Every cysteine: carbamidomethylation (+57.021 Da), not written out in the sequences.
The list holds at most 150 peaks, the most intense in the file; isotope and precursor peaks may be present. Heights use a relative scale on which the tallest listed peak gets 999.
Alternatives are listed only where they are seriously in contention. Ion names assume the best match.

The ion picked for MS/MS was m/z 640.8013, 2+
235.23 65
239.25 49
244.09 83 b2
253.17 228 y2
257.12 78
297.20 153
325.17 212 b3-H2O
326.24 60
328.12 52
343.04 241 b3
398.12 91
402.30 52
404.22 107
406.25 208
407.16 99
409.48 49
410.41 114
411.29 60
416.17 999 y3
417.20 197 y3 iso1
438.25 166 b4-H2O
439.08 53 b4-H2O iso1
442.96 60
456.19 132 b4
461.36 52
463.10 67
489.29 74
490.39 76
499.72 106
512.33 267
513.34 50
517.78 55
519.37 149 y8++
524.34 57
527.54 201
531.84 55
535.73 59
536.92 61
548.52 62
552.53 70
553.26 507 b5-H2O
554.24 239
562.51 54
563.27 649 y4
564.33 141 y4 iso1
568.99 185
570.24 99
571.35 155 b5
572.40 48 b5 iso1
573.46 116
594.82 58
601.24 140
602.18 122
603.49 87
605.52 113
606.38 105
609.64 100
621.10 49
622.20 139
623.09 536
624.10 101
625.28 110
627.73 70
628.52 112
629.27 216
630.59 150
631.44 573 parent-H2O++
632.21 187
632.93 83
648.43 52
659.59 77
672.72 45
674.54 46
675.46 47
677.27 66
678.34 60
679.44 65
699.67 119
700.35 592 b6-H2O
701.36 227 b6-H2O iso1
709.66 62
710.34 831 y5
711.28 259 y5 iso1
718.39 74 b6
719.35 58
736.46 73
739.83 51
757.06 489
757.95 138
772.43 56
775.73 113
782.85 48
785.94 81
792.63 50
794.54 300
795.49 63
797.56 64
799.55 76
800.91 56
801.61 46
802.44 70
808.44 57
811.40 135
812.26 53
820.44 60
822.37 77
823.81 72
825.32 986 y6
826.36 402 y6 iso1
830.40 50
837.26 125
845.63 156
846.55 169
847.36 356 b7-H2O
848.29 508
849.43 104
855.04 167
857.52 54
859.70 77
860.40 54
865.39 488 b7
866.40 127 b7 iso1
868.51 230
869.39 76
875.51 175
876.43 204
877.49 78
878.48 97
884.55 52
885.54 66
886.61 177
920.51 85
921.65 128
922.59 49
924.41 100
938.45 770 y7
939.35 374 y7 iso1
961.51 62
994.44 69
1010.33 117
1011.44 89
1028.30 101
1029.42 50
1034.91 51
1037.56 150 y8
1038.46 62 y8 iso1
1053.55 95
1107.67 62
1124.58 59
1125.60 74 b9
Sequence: ENVLDFFYPH
Conf.: likely, 80%
Other possibilities: ENVIDFFYPH (unlikely, 15%)
The sequence fits with Ile and with Leu.

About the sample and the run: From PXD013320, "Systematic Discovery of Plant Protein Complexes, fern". Sample from Ceratopteris richardii. Sample conditions: run type: fraction series; material: frond extract; extract: native extract, size exclusion chromatography. Proteins were cut into peptides with trypsin. Measurements were performed with Orbitrap Fusion as the instrument. MS2 resolution: low (0.5 m/z tolerance).